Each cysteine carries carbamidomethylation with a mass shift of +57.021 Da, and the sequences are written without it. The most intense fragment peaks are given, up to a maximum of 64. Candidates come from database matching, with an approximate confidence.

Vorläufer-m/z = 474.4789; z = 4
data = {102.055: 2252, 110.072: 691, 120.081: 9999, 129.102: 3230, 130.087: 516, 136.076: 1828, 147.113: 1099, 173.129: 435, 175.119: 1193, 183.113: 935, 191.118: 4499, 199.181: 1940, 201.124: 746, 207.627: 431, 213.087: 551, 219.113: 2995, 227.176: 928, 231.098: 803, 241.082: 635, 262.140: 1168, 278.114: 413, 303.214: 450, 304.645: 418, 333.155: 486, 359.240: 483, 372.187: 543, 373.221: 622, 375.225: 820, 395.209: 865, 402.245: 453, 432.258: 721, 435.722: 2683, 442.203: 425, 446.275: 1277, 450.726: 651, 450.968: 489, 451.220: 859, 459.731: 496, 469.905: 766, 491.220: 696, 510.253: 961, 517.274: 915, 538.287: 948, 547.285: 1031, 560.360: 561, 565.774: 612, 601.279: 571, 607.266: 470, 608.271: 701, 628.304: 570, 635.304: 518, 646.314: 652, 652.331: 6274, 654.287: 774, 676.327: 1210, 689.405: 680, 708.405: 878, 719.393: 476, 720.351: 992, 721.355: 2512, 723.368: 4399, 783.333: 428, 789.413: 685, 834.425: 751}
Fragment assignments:
y1 +K	147.113
y3 +RE	432.258
y4 +D	547.285
y5 +E	676.327
y6 +I	789.413
y6++	395.209
y1-H2O	129.102
y1-NH3	130.087
y3-H2O++	207.627
imm. E	102.055
imm. F	120.081
Assignment: TTQEFVEAEAIEDREK (90%)
Mods: none; Formula: C80H127N21O32; Precursor error: -4.8 ppm; Share of listed intensity explained: 28%; Taxon: Mus musculus; Measured neutral mass: 1893.886 Da; Residues whose order the peaks leave open: T1-A10, R14-E15

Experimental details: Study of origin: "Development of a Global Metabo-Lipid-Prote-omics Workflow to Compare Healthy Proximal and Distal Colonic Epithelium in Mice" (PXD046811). This one is from Mus musculus. Recorded for this sample: genotype: wild type; health: healthy. Cleaved with trypsin. Fragmentation by HCD; spectra measured on Q Exactive HF-X.